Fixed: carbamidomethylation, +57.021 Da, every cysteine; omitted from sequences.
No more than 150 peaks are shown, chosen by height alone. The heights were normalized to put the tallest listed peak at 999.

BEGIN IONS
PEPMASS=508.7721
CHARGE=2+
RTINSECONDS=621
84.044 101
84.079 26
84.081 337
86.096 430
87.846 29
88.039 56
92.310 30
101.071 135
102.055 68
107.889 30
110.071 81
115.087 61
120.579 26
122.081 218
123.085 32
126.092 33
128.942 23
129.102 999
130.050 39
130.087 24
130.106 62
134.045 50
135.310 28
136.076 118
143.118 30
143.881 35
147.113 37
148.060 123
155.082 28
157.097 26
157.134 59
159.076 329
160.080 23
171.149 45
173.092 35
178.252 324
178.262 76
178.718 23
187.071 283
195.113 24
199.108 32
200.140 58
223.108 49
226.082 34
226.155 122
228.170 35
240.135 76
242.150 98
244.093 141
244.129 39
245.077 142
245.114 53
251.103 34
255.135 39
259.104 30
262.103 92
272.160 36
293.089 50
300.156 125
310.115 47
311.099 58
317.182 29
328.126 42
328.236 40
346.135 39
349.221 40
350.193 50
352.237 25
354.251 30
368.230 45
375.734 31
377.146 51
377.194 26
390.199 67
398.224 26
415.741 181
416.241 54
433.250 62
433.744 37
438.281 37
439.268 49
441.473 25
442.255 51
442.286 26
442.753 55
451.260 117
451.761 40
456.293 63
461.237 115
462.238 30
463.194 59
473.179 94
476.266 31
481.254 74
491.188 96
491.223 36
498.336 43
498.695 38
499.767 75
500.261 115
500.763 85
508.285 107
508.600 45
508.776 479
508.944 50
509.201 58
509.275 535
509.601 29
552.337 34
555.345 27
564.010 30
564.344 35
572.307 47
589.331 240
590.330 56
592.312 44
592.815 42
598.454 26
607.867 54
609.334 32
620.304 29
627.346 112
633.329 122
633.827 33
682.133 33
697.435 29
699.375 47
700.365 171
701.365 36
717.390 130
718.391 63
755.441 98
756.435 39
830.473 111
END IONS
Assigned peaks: 134.045 -> y(1); 262.103 -> y(2); 390.199 -> y(3); 461.237 -> y(4); 589.331 -> y(5); 717.390 -> y(6); 830.473 -> y(7); 415.741 -> y(7)²⁺; 451.260 -> y(8)²⁺; 187.071 -> b(2); 300.156 -> b(3); 627.346 -> b(6); 755.441 -> b(7); 442.255 -> b(8)²⁺; 244.093 -> y(2)-H2O; 245.077 -> y(2)-NH3; 572.307 -> y(5)-NH3; 699.375 -> y(6)-H2O; 700.365 -> y(6)-NH3; 350.193 -> y(6)-H2O²⁺; 609.334 -> b(6)-H2O; 433.250 -> b(8)-H2O²⁺; 433.744 -> b(8)-NH3²⁺; 88.039 -> a(1); 159.076 -> a(2); 272.160 -> a(3); 499.767 -> parent-H2O²⁺; 500.261 -> parent-NH3²⁺; 508.776 -> parent²⁺; 200.140 -> internal KA; 242.150 -> internal LQ; 328.236 -> internal KAK; 456.293 -> internal QKAK; 84.044 -> imm Q-NH3; 84.081 -> imm K-NH3; 86.096 -> imm L/I; 101.071 -> imm Q; 160.080 -> a(2)+i; 416.241 -> y(7)²⁺+i; 442.753 -> b(8)²⁺+i; 451.761 -> y(8)²⁺+i; 462.238 -> y(4)+i; 500.763 -> parent-NH3²⁺+i; 509.275 -> parent²⁺+i; 590.330 -> y(5)+i; 701.365 -> y(6)-NH3+i; 718.391 -> y(6)+i
Possible sequences: {"DALQKAKQD": "99%"}
Modified residues: none
Chemical formula: C42H73N13O16
Monoisotopic mass: 1015.5298 Da
Share of listed intensity explained: 52%
Neutral mass: 1015.530 Da
Specificity: one end was not made by the enzyme
Stretches of unproven order: none

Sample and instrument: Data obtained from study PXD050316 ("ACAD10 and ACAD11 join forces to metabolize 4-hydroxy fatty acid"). Species sampled: Homo sapiens. Sample conditions: material: cell lysate affinity pull-down; extract: anti-HA pull-down. The proteins underwent Glu-C digestion. Fragmentation was carried out by HCD, with Orbitrap Fusion Lumos as the instrument.